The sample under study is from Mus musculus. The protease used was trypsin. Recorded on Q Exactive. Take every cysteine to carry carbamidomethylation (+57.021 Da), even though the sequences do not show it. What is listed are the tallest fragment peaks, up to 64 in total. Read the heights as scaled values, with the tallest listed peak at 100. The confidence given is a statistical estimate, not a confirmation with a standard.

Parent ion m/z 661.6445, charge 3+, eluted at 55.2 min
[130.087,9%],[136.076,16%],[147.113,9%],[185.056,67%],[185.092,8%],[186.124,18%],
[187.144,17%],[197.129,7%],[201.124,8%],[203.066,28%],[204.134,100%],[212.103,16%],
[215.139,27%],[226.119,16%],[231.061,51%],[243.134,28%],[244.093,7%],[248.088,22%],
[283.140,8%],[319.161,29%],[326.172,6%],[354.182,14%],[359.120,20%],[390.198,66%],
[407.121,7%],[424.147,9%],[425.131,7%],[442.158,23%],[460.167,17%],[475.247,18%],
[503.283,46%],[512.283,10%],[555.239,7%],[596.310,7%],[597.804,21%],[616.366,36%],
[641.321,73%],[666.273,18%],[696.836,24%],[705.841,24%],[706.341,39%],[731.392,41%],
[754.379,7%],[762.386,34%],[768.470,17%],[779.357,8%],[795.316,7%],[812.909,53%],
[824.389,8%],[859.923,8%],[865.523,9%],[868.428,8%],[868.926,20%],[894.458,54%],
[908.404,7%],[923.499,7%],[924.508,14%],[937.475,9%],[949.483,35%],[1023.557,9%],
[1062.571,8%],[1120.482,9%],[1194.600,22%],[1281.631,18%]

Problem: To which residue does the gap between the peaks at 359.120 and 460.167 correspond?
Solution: Observed difference: 101.047. Matching residue: threonine (T). Residue mass: 101.048.

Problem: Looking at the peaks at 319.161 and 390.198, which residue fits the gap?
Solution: Peak-to-peak difference 71.037; matches alanine (A), residue mass 71.037.

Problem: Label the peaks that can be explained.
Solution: [(147.11, "y1 +K"), (204.13, "y2 +G"), (319.16, "y3 +D"), (390.20, "y4 +A"), (503.28, "y5 +I"), (616.37, "y6 +I"), (731.39, "y7 +D"), (894.46, "y8 +Y"), (1194.60, "y11 +GDK"), (597.80, "y11++"), (1281.63, "y12 +S"), (641.32, "y12++"), (705.84, "y13++ +E"), (762.39, "y14++ +L"), (812.91, "y15++ +T"), (231.06, "b2 +DD"), (359.12, "b3 +Q"), (460.17, "b4 +T"), (130.09, "y1-NH3"), (186.12, "y2-H2O"), (696.84, "y13-H2O++"), (868.43, "y16-NH3++"), (442.16, "b4-H2O"), (555.24, "b5-H2O"), (203.07, "a2"), (187.14, "TL-CO internal"), (197.13, "TL-H2O internal"), (215.14, "TL internal"), (243.13, "LE internal"), (244.09, "DQ internal"), (136.08, "Imm-Y"), (706.34, "y13++ iso1")]

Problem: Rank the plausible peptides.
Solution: DDQTLESGDKYDIIADGK 0.99